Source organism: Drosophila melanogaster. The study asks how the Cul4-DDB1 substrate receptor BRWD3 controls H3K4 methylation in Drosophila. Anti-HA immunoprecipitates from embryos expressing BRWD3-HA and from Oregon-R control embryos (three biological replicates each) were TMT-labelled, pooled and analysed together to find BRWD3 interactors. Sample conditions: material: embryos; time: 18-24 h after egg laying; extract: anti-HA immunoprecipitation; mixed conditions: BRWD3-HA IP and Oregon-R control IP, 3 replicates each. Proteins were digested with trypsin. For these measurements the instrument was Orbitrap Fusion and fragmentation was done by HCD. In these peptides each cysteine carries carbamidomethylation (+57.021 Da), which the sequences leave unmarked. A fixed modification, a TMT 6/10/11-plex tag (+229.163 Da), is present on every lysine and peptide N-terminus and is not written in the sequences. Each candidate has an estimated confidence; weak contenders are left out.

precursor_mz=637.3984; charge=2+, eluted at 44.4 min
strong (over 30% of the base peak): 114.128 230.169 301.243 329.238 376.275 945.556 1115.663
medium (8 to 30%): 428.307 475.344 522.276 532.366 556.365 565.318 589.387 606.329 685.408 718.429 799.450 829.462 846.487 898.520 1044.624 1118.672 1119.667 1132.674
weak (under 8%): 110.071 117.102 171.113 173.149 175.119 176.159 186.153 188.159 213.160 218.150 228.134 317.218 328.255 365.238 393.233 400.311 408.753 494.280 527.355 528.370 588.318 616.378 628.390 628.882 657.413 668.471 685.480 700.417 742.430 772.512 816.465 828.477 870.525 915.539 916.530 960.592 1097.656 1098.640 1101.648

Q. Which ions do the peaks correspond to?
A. 376.275 [y1], 475.344 [y2], 532.366 [y3], 589.387 [y4], 718.429 [y5], 846.487 [y6], 945.556 [y7], 329.238 [b1], 428.307 [b2], 556.365 [b3], 685.408 [b4], 742.430 [b5], 799.450 [b6], 898.520 [b7], 700.417 [y5-H2O], 828.477 [y6-H2O], 829.462 [y6-NH3], 301.243 [a1], 400.311 [a2], 528.370 [a3], 657.413 [a4], 870.525 [a7], 628.390 [precursor-H2O++], 628.882 [precursor-NH3++], 228.134 [int(VQ)], 230.169 [cleaved tag]

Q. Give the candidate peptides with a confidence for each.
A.
#1 VVQEGGVK (confident)